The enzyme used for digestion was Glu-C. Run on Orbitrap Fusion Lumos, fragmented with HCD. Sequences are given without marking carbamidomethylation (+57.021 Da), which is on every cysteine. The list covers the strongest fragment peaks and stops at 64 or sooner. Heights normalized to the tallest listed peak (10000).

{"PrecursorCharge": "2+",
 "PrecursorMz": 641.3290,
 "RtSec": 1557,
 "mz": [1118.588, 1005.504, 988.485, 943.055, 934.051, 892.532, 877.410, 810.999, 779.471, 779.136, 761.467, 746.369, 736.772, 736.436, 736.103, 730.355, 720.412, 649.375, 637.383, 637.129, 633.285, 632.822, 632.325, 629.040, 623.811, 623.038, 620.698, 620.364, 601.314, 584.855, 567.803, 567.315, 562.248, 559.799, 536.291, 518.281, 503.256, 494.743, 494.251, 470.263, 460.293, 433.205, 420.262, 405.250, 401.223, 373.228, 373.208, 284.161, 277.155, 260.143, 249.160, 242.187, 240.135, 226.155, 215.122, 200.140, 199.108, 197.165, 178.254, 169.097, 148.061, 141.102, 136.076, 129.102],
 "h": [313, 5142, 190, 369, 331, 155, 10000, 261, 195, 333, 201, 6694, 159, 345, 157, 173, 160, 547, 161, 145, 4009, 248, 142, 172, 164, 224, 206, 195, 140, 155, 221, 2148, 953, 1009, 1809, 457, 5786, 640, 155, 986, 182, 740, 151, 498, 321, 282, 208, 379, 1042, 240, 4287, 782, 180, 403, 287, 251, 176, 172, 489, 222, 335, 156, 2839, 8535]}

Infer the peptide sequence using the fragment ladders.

Precursor m/z 641.3290 at 2+ works out to 1280.643 Da neutral mass.

y ions: C-terminus first, starting mass water plus a proton (19.018):
y1 148.061: +129.043 = E
y3 433.205: +285.144 = possibly E + R, or V + W
y4 562.248: +129.043 = E
y5 633.285: +71.037 = A
y6 746.369: +113.084 = L/I
y7 877.410: +131.041 = M
y8 1005.504: +128.094 = K
y9 1118.588: +113.084 = L/I
From the last y ion to the intact peptide (MH+): 163.06 = Y

b series, read from the N-terminus, beginning at a proton (1.007):
b2 277.155: +276.148 = possibly L/I + Y
b3 405.250: +128.095 = K
b4 536.291: +131.041 = M
b5 649.375: +113.084 = L/I
b6 720.412: +71.037 = A

Result: YLKMLAE[gap 285.144]E, incomplete where a mass is shown. L is written for L/I.

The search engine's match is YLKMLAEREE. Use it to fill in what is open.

RE weighs 285.144, for the gap of 285.144.
Whole peptide: calculated 1280.643 Da, measured 1280.643.

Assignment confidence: firm, 99%
Fragment ions:
148.061  y1
433.205  y3
562.248  y4
633.285  y5
746.369  y6
877.410  y7
1005.504  y8
503.256  y8^2
1118.588  y9
559.799  y9^2
277.155  b2
405.250  b3
536.291  b4
649.375  b5
720.412  b6
567.803  b9^2
988.485  y8-NH3
494.251  y8-H2O^2
494.743  y8-NH3^2
518.281  b4-H2O
249.160  a2
632.325  precursor-H2O^2
632.822  precursor-NH3^2
242.187  int. LK
260.143  int. KM
373.228  int. LKM
136.076  Imm-Y